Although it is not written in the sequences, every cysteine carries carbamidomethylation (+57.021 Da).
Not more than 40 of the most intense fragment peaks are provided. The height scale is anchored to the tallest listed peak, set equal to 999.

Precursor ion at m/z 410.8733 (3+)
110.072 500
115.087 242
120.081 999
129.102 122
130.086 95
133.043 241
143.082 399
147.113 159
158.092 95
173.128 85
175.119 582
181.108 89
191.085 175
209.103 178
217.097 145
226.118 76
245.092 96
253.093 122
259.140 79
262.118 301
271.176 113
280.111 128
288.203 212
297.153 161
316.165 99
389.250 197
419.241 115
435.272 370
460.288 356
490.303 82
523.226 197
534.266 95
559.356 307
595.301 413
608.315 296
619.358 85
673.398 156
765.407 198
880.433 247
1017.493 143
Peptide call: AAAHDGICFLR
How sure: 99%
Other candidates: none found
Precursor mass error: +0.4 ppm
Precursor neutral mass: 1229.598 Da
Order taken from the database: none
Fragment matches: 120.081 = imm(F) | 175.119 = y1+ | 110.072 = imm(H) | 595.301 = y4+ | 143.082 = b2+ | 435.272 = y3+ | 262.118 = b6++ | 880.433 = y7+ | 115.087 = a2+ | 133.043 = imm(C(cam)) | 288.203 = y2+ | 765.407 = y6+ | 523.226 = b6+ | 209.103 = internal AH | 1017.493 = y8+ | 253.093 = internal HD | 271.176 = y2-NH3+ | 158.092 = y1-NH3+ | 181.108 = internal AH-CO

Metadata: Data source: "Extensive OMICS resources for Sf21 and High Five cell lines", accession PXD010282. Organisms in this study: Spodoptera frugiperda and Trichoplusia ni. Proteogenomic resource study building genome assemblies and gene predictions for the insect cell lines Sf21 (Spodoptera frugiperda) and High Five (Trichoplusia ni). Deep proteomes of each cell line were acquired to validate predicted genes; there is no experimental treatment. Conditions of this sample: strain: Sf21; material: cells; extract: tryptic peptides, high pH reversed-phase prefractionated; method: MaxQuant Andromeda peak list, HCD FTMS. Enzyme: trypsin. Charge deconvolution was applied to those fragments whose charge was readable.